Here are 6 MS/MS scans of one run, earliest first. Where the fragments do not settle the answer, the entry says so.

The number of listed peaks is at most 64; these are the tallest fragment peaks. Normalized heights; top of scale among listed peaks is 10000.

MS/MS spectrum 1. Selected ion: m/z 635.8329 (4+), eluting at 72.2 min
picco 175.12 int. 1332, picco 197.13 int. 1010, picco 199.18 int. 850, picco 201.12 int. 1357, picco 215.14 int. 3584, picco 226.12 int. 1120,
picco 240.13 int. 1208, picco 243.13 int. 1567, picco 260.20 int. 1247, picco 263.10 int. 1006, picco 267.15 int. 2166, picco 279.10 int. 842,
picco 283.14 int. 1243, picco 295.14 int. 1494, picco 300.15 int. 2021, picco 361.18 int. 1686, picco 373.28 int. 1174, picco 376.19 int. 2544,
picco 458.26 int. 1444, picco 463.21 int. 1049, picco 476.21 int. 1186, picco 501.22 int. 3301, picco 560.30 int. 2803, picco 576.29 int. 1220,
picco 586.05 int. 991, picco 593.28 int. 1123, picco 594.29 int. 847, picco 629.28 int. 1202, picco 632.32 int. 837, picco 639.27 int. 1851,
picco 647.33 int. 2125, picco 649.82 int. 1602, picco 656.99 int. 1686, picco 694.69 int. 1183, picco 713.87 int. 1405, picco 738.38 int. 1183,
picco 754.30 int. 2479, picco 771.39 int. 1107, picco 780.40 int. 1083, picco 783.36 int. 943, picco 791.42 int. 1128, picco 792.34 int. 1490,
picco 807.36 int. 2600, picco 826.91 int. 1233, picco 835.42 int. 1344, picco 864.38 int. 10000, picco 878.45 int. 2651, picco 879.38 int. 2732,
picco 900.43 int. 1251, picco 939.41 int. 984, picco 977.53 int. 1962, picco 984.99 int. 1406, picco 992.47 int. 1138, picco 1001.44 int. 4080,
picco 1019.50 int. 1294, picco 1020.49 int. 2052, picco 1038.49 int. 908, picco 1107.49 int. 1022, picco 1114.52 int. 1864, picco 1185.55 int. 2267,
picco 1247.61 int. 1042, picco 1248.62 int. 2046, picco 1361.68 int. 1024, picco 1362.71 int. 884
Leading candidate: SLKEIGLEQDKIALHGC[+57.0215]AIQC[+57.0215]R isolated at M+1 0.99
Protein's organism: Mytilus edulis
Fragment assignments: y7 at 864.38, y8 at 1001.44, internal-EI-CO at 215.14, y8 2+ at 501.22, y6 at 807.36, y10 at 1185.55, y5 at 647.33, internal-EIG at 300.15, y9 at 1114.52, y17 3+ at 656.99, y11 2+ at 649.82, internal-EI at 243.13, b4 at 458.26, y17 2+ at 984.99, y12 2+ at 713.87, b2 at 201.12, y14 2+ at 835.42, y1 at 175.12, y14-NH3 2+ at 826.91, y4 at 576.29, y18 3+ at 694.69, y10 2+ at 593.28, y13 2+ at 771.39, y20 3+ at 780.40, y3 at 463.21

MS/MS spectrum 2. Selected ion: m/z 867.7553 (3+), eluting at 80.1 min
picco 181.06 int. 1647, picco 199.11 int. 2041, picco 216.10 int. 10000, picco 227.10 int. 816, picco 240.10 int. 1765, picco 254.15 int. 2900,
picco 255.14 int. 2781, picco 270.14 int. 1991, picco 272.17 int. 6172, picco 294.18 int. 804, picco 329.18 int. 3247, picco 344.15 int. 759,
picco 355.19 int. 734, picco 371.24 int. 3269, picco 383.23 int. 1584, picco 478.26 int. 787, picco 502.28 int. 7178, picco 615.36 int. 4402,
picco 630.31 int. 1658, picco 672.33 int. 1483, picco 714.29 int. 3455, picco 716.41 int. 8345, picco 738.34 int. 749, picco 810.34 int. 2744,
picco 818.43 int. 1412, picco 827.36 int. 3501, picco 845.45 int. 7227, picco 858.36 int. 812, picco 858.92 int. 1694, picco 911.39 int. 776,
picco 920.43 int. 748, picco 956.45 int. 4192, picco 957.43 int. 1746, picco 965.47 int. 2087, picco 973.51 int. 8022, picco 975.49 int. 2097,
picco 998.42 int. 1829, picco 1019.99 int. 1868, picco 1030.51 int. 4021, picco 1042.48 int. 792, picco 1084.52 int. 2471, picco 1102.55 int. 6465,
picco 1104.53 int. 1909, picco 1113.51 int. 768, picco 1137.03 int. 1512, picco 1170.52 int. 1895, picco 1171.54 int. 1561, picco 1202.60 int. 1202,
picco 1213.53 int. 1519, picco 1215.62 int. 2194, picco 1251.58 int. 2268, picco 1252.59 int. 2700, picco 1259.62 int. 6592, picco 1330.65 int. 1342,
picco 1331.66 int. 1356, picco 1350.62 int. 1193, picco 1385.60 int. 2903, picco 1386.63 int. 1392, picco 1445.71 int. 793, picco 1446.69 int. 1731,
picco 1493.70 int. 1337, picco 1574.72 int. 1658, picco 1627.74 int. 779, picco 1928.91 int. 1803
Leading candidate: SQLSQQPEKEDDIEQETIMVPR isolated at M+1 0.99
Protein's organism: Mytilus edulis
Fragment assignments: b2 at 216.10, y6 at 716.41, y8 at 973.51, y7 at 845.45, y4 at 502.28, y9 at 1102.55, y2 at 272.17, y5 at 615.36, y16-NH3 2+ at 956.45, internal-PEKEDD at 714.29, y3 at 371.24, b3 at 329.18, b12 at 1385.60, y2-NH3 at 255.14, b11-H2O at 1252.59, y18-NH3 2+ at 1084.52, y10 at 1215.62, internal-PE-CO at 199.11, y17-H2O 2+ at 1019.99, y16 at 1928.91, y13 at 1574.72, b6 at 672.33, y11 M+1 at 1331.66, y11 at 1330.65, internal-PE at 227.10, y12 at 1445.71, y8-H2O 2+ at 478.26, b14 at 1627.74, internal-SQQ at 344.15, internal-PEK at 355.19

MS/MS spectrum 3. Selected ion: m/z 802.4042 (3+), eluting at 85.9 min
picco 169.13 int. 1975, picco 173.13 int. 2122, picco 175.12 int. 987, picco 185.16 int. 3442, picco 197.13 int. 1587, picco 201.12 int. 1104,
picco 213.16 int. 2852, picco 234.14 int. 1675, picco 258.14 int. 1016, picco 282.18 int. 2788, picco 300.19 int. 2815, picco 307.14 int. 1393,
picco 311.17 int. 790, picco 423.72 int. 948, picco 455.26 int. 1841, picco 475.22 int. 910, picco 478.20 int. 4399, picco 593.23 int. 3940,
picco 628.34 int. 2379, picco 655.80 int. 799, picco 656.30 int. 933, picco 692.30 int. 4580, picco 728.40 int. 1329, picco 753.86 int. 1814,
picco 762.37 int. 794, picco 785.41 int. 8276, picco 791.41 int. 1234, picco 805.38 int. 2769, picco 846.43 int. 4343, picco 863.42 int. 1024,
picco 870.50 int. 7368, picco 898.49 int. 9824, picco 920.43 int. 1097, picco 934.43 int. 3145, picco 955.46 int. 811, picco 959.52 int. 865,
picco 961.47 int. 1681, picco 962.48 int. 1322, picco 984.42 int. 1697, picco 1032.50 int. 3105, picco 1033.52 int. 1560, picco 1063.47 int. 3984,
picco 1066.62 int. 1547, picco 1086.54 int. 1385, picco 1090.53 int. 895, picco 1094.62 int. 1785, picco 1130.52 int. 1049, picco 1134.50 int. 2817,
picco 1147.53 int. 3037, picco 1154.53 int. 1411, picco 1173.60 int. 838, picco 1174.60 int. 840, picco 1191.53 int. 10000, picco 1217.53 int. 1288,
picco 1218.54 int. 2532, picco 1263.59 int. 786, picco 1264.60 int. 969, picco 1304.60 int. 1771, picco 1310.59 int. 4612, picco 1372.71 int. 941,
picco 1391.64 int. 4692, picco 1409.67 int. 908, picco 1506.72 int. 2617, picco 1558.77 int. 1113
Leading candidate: SRELLEGIPVYDADGNRVGESK isolated at M+1 0.90
Protein's organism: Mytilus edulis
Fragment assignments: b8 at 898.49, b7 at 785.41, a8 at 870.50, y13-H2O at 1391.64, y12 at 1310.59, y8 at 846.43, y10 at 1032.50, y11 at 1147.53, y14 at 1506.72, y14 2+ at 753.86, b10 at 1094.62, y9 at 961.47, y2 at 234.14, a10 at 1066.62, b6 at 728.40, b14 at 1558.77, y11-NH3 at 1130.52, y8 2+ at 423.72, b12 at 1372.71, y12 2+ M+1 at 656.30, internal-PVYD at 475.22, y13 at 1409.67, y12 2+ at 655.80

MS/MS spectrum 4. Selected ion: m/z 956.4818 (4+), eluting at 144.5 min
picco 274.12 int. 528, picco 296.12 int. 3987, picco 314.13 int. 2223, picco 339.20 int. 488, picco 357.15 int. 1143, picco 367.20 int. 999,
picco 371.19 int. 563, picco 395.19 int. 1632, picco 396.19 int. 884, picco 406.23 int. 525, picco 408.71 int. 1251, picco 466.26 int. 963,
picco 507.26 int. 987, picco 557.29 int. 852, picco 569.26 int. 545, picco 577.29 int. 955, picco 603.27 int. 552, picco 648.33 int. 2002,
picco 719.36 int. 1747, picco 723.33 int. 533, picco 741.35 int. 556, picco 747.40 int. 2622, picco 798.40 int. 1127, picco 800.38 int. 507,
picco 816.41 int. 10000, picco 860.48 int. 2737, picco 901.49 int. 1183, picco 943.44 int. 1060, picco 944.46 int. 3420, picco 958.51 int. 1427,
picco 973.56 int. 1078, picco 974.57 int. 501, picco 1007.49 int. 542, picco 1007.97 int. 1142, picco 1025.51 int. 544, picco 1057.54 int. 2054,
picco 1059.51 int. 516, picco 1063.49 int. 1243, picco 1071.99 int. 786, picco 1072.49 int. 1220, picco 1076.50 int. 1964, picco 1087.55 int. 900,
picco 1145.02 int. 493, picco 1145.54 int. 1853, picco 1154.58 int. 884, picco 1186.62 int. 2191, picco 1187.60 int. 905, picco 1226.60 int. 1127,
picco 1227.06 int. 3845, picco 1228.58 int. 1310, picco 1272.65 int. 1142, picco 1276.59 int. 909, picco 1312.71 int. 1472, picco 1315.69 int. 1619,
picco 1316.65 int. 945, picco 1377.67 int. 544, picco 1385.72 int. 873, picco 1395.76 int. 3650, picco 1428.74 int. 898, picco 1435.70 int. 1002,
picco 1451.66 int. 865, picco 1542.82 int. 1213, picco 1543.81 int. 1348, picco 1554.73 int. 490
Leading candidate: WSTPPATVNAFYDPQTNQIM[+15.9949]FPAGILQPPFYHR isolated at M+2 0.75 / WSTPPATVNAFYDPQTN[+0.9840]QIM[+15.9949]FPAGILQPPFYHR isolated at M+1 0.10
The 1 Da shift has two readings: isotope or deamidation.
Protein's organism: Mytilus edulis
Fragment assignments (first sequence): y6 at 816.41, y12 at 1395.76, y7 at 944.46, y8 at 1057.54, y5 at 719.36, y13 M+1 at 1543.81, y6 2+ at 408.71, y13 at 1542.82, b3-H2O at 357.15, internal-TPPA at 367.20, internal-PPATV at 466.26, y22-NH3 2+ at 1316.65, b11-H2O at 1154.58, b7 at 741.35, b5 at 569.26, b10 at 1025.51, b10-H2O at 1007.49, b2 at 274.12, internal-LQP at 339.20

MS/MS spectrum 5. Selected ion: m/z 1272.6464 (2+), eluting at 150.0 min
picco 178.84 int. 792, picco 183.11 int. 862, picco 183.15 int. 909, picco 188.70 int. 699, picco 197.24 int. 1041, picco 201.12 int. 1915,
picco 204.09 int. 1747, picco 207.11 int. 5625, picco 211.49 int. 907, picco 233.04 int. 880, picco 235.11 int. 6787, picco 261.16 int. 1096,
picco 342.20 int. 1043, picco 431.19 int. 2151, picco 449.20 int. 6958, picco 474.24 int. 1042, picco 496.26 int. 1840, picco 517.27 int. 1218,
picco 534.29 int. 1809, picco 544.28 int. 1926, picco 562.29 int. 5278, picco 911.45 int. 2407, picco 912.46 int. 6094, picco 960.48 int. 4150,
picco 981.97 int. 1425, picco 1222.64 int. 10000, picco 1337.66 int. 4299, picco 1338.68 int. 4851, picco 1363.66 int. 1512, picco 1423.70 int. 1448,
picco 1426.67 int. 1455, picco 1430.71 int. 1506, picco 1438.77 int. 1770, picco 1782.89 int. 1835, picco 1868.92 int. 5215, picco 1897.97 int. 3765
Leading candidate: SFVDILSTDQVDPTISNTIMAFK isolated at M+2 0.90
Fragment assignments: y11 at 1222.64, b4 at 449.20, b2 at 235.11, y8 M+1 at 912.46, a2 at 207.11, b5 at 562.29, y12 at 1337.66, b9-H2O at 960.48, y8 at 911.45, b4-H2O at 431.19, b5-H2O at 544.28, internal-LS at 201.12, y4 at 496.26, internal-DIL at 342.20

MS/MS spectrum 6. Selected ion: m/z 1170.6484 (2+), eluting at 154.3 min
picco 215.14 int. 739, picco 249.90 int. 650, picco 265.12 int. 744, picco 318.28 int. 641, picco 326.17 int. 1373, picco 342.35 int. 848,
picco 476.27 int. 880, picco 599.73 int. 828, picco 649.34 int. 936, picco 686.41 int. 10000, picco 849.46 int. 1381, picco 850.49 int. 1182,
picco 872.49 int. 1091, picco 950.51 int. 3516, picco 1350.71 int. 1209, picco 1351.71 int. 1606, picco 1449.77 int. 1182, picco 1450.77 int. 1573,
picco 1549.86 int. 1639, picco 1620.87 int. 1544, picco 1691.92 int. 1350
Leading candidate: YTLSALAAVVAETVTYPLDLTK isolated at M+1 0.90
Protein's organism: Mytilus edulis
Fragment assignments: y6 at 686.41, y8 at 950.51, y12 M+1 at 1351.71, y13 M+1 at 1450.77, y7 at 849.46, internal-PLD at 326.17, y12 at 1350.71, y13 at 1449.77, b9-H2O at 872.49, b6 at 649.34, y4 at 476.27, b2 at 265.12, internal-TL at 215.14

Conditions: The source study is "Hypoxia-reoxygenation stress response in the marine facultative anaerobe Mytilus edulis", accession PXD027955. Sampled organism(s): Mytilus edulis. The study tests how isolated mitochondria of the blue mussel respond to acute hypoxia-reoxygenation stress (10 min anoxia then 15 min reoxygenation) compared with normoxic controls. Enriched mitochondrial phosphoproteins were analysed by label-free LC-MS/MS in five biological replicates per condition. Proteins were subjected to digestion with trypsin. The peptides were measured on Q Exactive.